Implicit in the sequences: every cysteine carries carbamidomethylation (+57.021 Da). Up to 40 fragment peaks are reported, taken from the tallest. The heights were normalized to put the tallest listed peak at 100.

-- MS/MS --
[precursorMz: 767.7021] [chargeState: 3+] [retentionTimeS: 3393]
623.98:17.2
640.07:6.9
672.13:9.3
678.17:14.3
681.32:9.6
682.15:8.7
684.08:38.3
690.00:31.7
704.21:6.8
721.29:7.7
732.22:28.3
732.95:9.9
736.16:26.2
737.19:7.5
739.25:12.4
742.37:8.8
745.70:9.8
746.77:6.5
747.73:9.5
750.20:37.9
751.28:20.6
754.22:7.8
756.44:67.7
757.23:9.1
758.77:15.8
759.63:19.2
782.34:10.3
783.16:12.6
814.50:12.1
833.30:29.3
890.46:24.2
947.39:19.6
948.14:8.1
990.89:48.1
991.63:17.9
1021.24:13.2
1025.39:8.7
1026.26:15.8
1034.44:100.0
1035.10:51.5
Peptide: SFSSNNTTTN[+0.9840]TSSNNVDILKR
Estimated confidence: weak
Next best: SFSSNNTTTNTSSNN[+0.9840]VDILKR - very weak; SFSSNNTTTNTSSN[+0.9840]NVDILKR - very weak
The doubt is over which residue is modified.
Observed mass: 2300.084 Da
Annotation, taking the likeliest candidate: y11++ at 623.98; y12++ at 681.32; y19+++ at 690.00; b7-NH3+ at 721.29; y13++ at 732.22; y14++ at 782.34; y15++ at 833.30; y18++ or b19-H2O++ at 990.89; y19++ at 1034.44

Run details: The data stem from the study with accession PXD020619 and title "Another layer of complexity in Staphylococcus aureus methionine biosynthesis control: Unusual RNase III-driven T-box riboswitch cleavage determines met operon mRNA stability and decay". This one is from Staphylococcus aureus subsp. aureus str. Newman. Recorded for this sample: strain: Newman; material: cells; medium: chemically defined medium without methionine; treatment: methionine addition after methionine deprivation; dose: 10 mM methionine; time: 60 min after methionine addition; method: Orbitrap Elite, label-free. Digestion of the proteins employed trypsin. Ions fragmented via CID. Fragment masses are of low resolution, good to about 0.5 m/z.